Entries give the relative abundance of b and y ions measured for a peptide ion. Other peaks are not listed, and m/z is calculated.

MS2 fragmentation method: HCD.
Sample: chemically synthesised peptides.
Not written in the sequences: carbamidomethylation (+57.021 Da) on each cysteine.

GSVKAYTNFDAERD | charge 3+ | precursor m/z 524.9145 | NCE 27
134.045 : 0.047 y1
145.061 : 0.066 b2
244.129 : 0.007 b3
245.616 : 0.043 y4(2+)
290.146 : 0.073 y2
303.130 : 0.028 y5(2+)
354.190 : 0.026 b7(2+)
372.224 : 0.021 b4
376.664 : 0.135 y6(2+)
411.211 : 0.035 b8(2+)
419.188 : 0.268 y3
433.686 : 0.012 y7(2+)
443.261 : 0.078 b5
484.209 : 0.009 y8(2+)
484.745 : 0.027 b9(2+)
490.226 : 1.000 y4
542.259 : 0.012 b10(2+)
605.253 : 0.933 y5
606.325 : 0.174 b6
665.307 : 0.036 y11(2+)
707.372 : 0.144 b7
714.841 : 0.033 y12(2+)
752.321 : 0.294 y6
821.415 : 0.274 b8
866.364 : 0.059 y7
1083.510 : 0.009 b10

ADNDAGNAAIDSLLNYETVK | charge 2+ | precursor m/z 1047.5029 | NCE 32
147.113 : 0.137 y1
187.071 : 0.111 b2
246.181 : 0.109 y2
301.114 : 0.157 b3
347.229 : 0.245 y3
416.141 : 0.320 b4
476.271 : 0.250 y4
487.178 : 0.141 b5
544.200 : 0.064 b6
639.335 : 0.282 y5
658.243 : 0.123 b7
729.280 : 0.294 b8
753.378 : 0.492 y6
800.317 : 0.132 b9
866.462 : 0.438 y7
979.546 : 0.121 y8
1066.578 : 0.441 y9
1181.605 : 1.000 y10
1294.689 : 0.701 y11
1365.726 : 0.688 y12
1436.763 : 0.336 y13
1550.806 : 0.144 y14
1607.828 : 0.266 y15

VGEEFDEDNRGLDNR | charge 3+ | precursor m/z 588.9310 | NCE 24
157.097 : 0.111 b2
175.119 : 0.003 y1
286.140 : 0.072 b3
289.162 : 0.124 y2
365.701 : 0.004 y6(2+)
404.189 : 0.007 y3
415.182 : 0.052 b4
422.723 : 0.102 y7(2+)
480.236 : 0.035 y8(2+)
517.273 : 0.002 y4
544.758 : 0.084 y9(2+)
562.251 : 0.015 b5
574.294 : 0.009 y5
596.249 : 0.004 b10(2+)
602.271 : 0.217 y10(2+)
624.760 : 0.002 b11(2+)
675.805 : 0.418 y11(2+)
677.278 : 0.010 b6
681.302 : 0.003 b12(2+)
738.815 : 0.040 b13(2+)
740.327 : 0.360 y12(2+)
795.837 : 0.031 b14(2+)
804.848 : 0.288 y13(2+)
806.320 : 0.001 b7
833.359 : 1.000 y14(2+)
844.438 : 0.007 y7
921.347 : 0.013 b8
1191.491 : 0.009 b10

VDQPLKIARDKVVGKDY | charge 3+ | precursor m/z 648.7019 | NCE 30
182.081 : 0.168 y1
215.103 : 0.206 b2
297.108 : 0.179 y2
343.161 : 0.174 b3
425.203 : 0.043 y3
440.214 : 0.016 b4
482.225 : 0.128 y4
511.311 : 0.183 b9(2+)
568.825 : 0.039 b10(2+)
575.814 : 0.046 y10(2+)
581.293 : 0.096 y5
632.356 : 0.090 y11(2+)
632.872 : 0.088 b11(2+)
680.361 : 0.031 y6
682.406 : 0.068 b12(2+)
696.404 : 0.140 y12(2+)
731.941 : 0.071 b13(2+)
752.946 : 0.122 y13(2+)
760.451 : 0.040 b14(2+)
794.477 : 0.029 b7
801.472 : 1.000 y14(2+)
808.456 : 0.047 y7
824.499 : 0.141 b15(2+)
865.502 : 0.109 y15(2+)
865.514 : 0.109 b8
882.012 : 0.059 b16(2+)
923.015 : 0.193 y16(2+)
1150.621 : 0.014 y10
1264.737 : 0.015 b11
1363.806 : 0.017 b12

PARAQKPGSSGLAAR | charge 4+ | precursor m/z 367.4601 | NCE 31
159.100 : 0.035 y3(2+)
163.103 : 0.004 b3(2+)
169.097 : 0.014 b2
175.119 : 0.243 y1
215.642 : 0.028 y4(2+)
246.156 : 0.305 y2
262.651 : 0.015 b5(2+)
287.669 : 0.005 y6(2+)
315.182 : 0.006 y10(3+)
317.193 : 1.000 y3
325.198 : 0.035 b3
326.698 : 0.025 b6(2+)
331.185 : 0.013 y7(2+)
346.521 : 0.007 b11(3+)
375.224 : 0.024 b7(2+)
396.235 : 0.019 b4
403.735 : 0.038 b8(2+)
408.222 : 0.018 y9(2+)
430.277 : 0.130 y4
447.251 : 0.027 b9(2+)
457.260 : 0.101 y14(3+)
472.270 : 0.011 y10(2+)
487.299 : 0.170 y5
490.767 : 0.015 b10(2+)
519.278 : 0.183 b11(2+)
524.294 : 0.141 b5
574.331 : 0.042 y6
575.820 : 0.029 b12(2+)
652.389 : 0.052 b6
661.363 : 0.012 y7
718.384 : 0.022 y8
806.463 : 0.006 b8
815.437 : 0.010 y9

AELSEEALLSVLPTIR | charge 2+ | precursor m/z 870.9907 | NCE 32
175.119 : 0.129 y1
201.087 : 0.256 b2
288.203 : 0.024 y2
314.171 : 0.133 b3
389.251 : 0.024 y3
401.203 : 0.051 b4
486.303 : 0.754 y4
530.246 : 0.122 b5
599.388 : 0.463 y5
659.288 : 0.069 b6
698.456 : 0.302 y6
730.325 : 0.185 b7
785.488 : 1.000 y7
843.409 : 0.149 b8
898.572 : 0.764 y8
956.494 : 0.054 b9
1011.656 : 0.387 y9
1043.526 : 0.014 b10
1082.693 : 0.323 y10
1142.594 : 0.006 b11
1211.736 : 0.197 y11
1340.778 : 0.110 y12
1427.810 : 0.114 y13
1540.895 : 0.019 y14

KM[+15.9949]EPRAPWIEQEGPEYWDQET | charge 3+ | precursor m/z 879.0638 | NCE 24
120.066 : 0.131 y1
249.108 : 0.173 y2
365.189 : 0.083 b6(2+)
377.167 : 0.136 y3
492.194 : 0.098 y4
506.755 : 0.118 b8(2+)
563.297 : 0.226 b9(2+)
627.819 : 0.246 b10(2+)
691.848 : 0.232 b11(2+)
756.369 : 0.426 b12(2+)
784.880 : 0.312 b13(2+)
897.928 : 0.714 b15(2+)
979.459 : 1.000 b16(2+)
1067.479 : 0.100 y17(2+)
1072.499 : 0.767 b17(2+)
1130.012 : 0.611 b18(2+)
1194.042 : 0.419 b19(2+)

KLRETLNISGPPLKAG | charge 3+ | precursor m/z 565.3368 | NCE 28
147.076 : 0.091 y2
242.186 : 0.047 b2
275.171 : 0.220 y3
291.684 : 0.518 y6(2+)
320.195 : 0.084 y7(2+)
363.711 : 0.062 y8(2+)
371.235 : 0.107 b6(2+)
388.255 : 0.015 y4
420.253 : 0.170 y9(2+)
428.256 : 0.660 b7(2+)
484.798 : 0.805 b8(2+)
485.308 : 0.603 y5
528.314 : 0.500 b9(2+)
556.825 : 0.521 b10(2+)
582.361 : 0.681 y6
605.351 : 0.197 b11(2+)
628.378 : 0.026 b5
639.382 : 0.619 y7
653.878 : 0.168 b12(2+)
710.420 : 0.568 b13(2+)
726.414 : 1.000 y8
741.462 : 0.109 b6
774.467 : 0.119 b14(2+)
783.454 : 0.062 y15(2+)
809.986 : 0.016 b15(2+)
839.499 : 0.164 y9
855.505 : 0.381 b7
953.541 : 0.037 y10
968.589 : 0.118 b8
1055.621 : 0.074 b9
1112.642 : 0.105 b10

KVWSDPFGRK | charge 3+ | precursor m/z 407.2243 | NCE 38
147.113 : 0.120 y1
180.621 : 0.004 y3(2+)
228.171 : 0.065 b2
254.156 : 0.025 y4(2+)
302.682 : 0.284 y5(2+)
303.214 : 0.020 y2
360.235 : 0.597 y3
403.711 : 0.004 y7(2+)
414.250 : 0.045 b3
501.282 : 0.045 b4
507.304 : 1.000 y4
604.357 : 0.769 y5
616.309 : 0.133 b5
713.362 : 0.006 b6
719.383 : 0.035 y6
806.416 : 0.082 y7
992.495 : 0.010 y8

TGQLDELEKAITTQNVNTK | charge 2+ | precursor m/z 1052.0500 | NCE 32
248.160 : 0.289 y2
287.135 : 0.485 b3
362.203 : 0.676 y3
400.219 : 0.093 b4
461.272 : 0.242 y4
515.246 : 0.223 b5
575.315 : 0.405 y5
644.289 : 0.353 b6
703.373 : 0.109 y6
757.373 : 0.264 b7
804.421 : 0.387 y7
821.918 : 0.078 b15(2+)
852.444 : 0.090 y15(2+)
871.452 : 0.087 b16(2+)
886.415 : 0.348 b8
905.469 : 1.000 y8
908.986 : 0.214 y16(2+)
1018.553 : 0.508 y9
1085.547 : 0.515 b10
1089.590 : 0.715 y10
1198.631 : 0.465 b11
1217.685 : 0.470 y11
1346.727 : 0.295 y12
1459.812 : 0.101 y13

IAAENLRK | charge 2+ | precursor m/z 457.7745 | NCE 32
147.113 : 0.524 y1
185.128 : 0.356 b2
365.714 : 0.285 y6(2+)
401.233 : 0.420 y7(2+)
530.341 : 0.212 y4
659.383 : 0.283 y5
730.421 : 1.000 y6
801.458 : 0.755 y7

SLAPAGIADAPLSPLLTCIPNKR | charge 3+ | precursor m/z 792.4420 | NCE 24
175.119 : 0.023 y1
201.123 : 0.478 b2
257.658 : 0.004 y4(2+)
272.160 : 0.288 b3
303.214 : 0.006 y2
314.200 : 0.005 y5(2+)
369.213 : 0.049 b4
440.250 : 0.071 b5
444.740 : 0.028 y7(2+)
497.272 : 0.096 b6
501.282 : 0.025 y8(2+)
514.310 : 0.116 y4
606.350 : 0.115 y10(2+)
610.356 : 0.164 b7
627.394 : 0.027 y5
649.866 : 0.066 y11(2+)
681.393 : 0.059 b8
706.408 : 0.009 y12(2+)
754.935 : 0.498 y13(2+)
787.424 : 0.059 y6
790.453 : 0.306 y14(2+)
796.420 : 0.019 b9
847.967 : 0.451 y15(2+)
867.457 : 0.024 b10
883.485 : 1.000 y16(2+)
888.472 : 0.082 y7
940.027 : 0.175 y17(2+)
964.510 : 0.010 b11
968.538 : 0.424 y18(2+)
1001.556 : 0.032 y8
1004.056 : 0.154 y19(2+)
1052.583 : 0.644 y20(2+)
1088.101 : 0.095 y21(2+)
1114.640 : 0.008 y9
1211.693 : 0.078 y10
1298.725 : 0.022 y11
1411.809 : 0.005 y12
1508.862 : 0.036 y13
1579.899 : 0.007 y14
1765.963 : 0.004 y16

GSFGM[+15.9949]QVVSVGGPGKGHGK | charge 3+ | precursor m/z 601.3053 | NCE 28
145.061 : 0.065 b2
147.113 : 0.032 y1
204.134 : 0.047 y2
292.129 : 0.022 b3
340.696 : 0.048 y7(2+)
341.193 : 0.029 y3
349.151 : 0.041 b4
369.206 : 0.047 y8(2+)
397.717 : 0.105 y9(2+)
398.215 : 0.068 y4
447.251 : 0.059 y10(2+)
490.767 : 0.167 y11(2+)
496.186 : 0.026 b5
540.301 : 0.344 y12(2+)
589.836 : 0.238 y13(2+)
624.245 : 0.018 b6
653.865 : 0.328 y14(2+)
680.384 : 0.059 y7
723.313 : 0.029 b7
727.383 : 0.226 y15(2+)
737.405 : 0.067 y8
755.893 : 1.000 y16(2+)
794.427 : 0.235 y9
822.381 : 0.022 b8
828.402 : 0.017 b18(2+)
829.428 : 0.209 y17(2+)
893.495 : 0.037 y10
909.413 : 0.009 b9
980.527 : 0.126 y11
1079.596 : 0.068 y12
1178.664 : 0.010 y13

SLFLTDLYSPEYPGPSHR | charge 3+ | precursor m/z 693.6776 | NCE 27
175.119 : 0.088 y1
201.123 : 0.570 b2
248.635 : 0.023 y4(2+)
325.672 : 0.354 y6(2+)
348.192 : 0.521 b3
407.204 : 0.098 y7(2+)
461.276 : 0.092 b4
496.263 : 0.074 y4
520.251 : 0.343 y9(2+)
553.284 : 0.112 y5
562.324 : 0.064 b5
563.767 : 0.231 y10(2+)
645.299 : 0.148 y11(2+)
650.337 : 1.000 y6
677.350 : 0.073 b6
701.841 : 0.147 y12(2+)
759.355 : 0.185 y13(2+)
809.878 : 0.508 y14(2+)
813.400 : 0.142 y7
866.420 : 0.271 y15(2+)
939.955 : 0.422 y16(2+)
1039.496 : 0.462 y9
1126.528 : 0.246 y10
1289.591 : 0.093 y11